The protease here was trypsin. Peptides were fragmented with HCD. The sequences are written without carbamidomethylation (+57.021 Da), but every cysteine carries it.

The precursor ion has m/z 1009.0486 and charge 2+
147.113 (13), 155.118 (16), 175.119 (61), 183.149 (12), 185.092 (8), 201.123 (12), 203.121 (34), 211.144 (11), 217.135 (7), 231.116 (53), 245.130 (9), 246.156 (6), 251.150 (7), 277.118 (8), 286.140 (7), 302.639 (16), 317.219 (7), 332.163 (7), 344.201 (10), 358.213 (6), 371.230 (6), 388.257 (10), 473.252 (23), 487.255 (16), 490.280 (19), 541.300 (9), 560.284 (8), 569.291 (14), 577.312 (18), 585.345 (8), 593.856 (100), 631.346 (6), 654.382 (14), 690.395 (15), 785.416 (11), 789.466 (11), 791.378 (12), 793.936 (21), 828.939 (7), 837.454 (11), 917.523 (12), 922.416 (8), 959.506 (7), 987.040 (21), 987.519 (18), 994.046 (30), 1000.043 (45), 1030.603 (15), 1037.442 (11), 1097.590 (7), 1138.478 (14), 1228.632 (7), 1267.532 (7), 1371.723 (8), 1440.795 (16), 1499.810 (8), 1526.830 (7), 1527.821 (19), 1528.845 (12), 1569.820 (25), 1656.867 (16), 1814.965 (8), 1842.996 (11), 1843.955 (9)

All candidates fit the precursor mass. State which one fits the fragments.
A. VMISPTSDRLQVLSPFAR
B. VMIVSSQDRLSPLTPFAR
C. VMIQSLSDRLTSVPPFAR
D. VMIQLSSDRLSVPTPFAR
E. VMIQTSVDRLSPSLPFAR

Choose A, VMISPTSDRLQVLSPFAR. How many b and y ions does each candidate match? 18 for A, 9 for B, 9 for C, 10 for D and 10 for E.

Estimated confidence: 99%
Annotated peaks: 175.119 y1, 185.092 internal SP, 201.123 internal IS, 203.121 a2, 217.135 internal MI-CO, 231.116 b2, 245.130 internal MI, 246.156 y2, 286.140 internal SPT, 332.163 internal MIS, 344.201 b3, 473.252 y4-NH3, 490.280 y4, 560.284 y5-NH3, 577.312 y5, 585.345 y10-NH3^2, 593.856 y10^2, 690.395 y6, 785.416 y14-NH3^2, 789.466 y7, 793.936 y14^2, 828.939 y15-NH3^2, 837.454 y15^2, 917.523 y8, 959.506 y17^2, 1000.043 precursor-H2O^2, 1030.603 y9, 1228.632 b11, 1440.795 b13, 1527.821 b14, 1656.867 y15-NH3, 1842.996 b17